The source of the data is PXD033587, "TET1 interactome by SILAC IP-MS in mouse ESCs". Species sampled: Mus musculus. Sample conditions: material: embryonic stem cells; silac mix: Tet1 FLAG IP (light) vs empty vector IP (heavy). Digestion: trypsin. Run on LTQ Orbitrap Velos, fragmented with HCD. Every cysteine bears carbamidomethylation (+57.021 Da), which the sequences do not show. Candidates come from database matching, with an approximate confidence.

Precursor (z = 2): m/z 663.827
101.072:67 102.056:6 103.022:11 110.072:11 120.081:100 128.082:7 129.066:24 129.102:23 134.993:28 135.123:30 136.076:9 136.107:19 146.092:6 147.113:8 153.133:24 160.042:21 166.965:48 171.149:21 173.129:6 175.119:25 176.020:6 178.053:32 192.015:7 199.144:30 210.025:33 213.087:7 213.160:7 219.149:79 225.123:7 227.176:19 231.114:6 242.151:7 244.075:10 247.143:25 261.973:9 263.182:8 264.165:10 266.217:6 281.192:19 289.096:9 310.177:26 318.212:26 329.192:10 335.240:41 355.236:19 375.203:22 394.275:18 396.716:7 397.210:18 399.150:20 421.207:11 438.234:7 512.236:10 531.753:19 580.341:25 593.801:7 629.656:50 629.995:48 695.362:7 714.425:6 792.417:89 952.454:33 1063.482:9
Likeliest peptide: FVQCPDGELQK[Label:13C(6)] (prob. 99%)
Formula: C51[13C]6H89N15O19S | Calculated mass: 1325.6381 Da | Backbone bonds with an ion: 8 of 10 | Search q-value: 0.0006 | From protein: RuvB-like 2 (Ruvbl2, Q9WTM5) | Protein positions: 224-234 | Species: Mus musculus | Observed mass: 1325.639 Da
Assignments: y1 (153.133), y2 (281.192), y3 (394.275), y5 (580.341), y6 (695.362), y7 (792.417), y7++ (396.716), y8 (952.454), b2 (247.143), b3 (375.203), y1-H2O (135.123), y1-NH3 (136.107), y2-H2O (263.182), y2-NH3 (264.165), y9-NH3 (1063.482), y9-H2O++ (531.753), a2 (219.149), int. PDGE (399.150), int. PDGEL (512.236), imm. Q (101.072), imm. E (102.056), imm. F (120.081)